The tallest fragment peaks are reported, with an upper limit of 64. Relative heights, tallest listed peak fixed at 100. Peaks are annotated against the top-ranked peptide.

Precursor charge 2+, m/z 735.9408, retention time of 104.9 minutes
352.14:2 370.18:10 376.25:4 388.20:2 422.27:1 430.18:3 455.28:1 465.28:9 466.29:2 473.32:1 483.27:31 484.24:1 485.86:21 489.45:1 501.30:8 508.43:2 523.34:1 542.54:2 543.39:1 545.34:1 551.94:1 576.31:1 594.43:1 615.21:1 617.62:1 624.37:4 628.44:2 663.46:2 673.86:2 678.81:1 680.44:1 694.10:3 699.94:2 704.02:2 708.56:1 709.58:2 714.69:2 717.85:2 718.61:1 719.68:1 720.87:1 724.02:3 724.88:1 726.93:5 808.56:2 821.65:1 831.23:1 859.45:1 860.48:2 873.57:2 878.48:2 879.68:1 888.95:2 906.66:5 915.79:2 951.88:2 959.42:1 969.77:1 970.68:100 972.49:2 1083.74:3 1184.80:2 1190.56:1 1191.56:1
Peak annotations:
376.25,y1 +K(tmt)
663.46,y4 +SSL
970.68,y7 +PPI
485.86,y7^2
1083.74,y8 +I
388.20,b4
501.30,b5 +I
370.18,b4-H2O
483.27,b5-H2O
726.93,prec-H2O^2
Suggested sequence: NTATIPPISSLK(tmt)
Confidence in the match: near certain
Other candidates: n/a
Chemical formula: C63[13C]4H116N15[15N]O20
Calculated monoisotopic mass: 1469.8656 Da
Share of listed intensity explained: 65%
Backbone bonds with an ion: 4 of 11
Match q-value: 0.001
Protein match: Protein MMS22-like (MMS22L, Q6ZRQ5)
Protein positions: 1055-1066
Neutral mass: 1469.867 Da

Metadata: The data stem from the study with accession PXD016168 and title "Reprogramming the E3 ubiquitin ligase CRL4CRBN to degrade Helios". The sample derives from Homo sapiens. Enzymatic digestion was performed using trypsin. Fragmentation by CID; spectra measured on Orbitrap Fusion Lumos. Fragment tolerance: 0.5 m/z.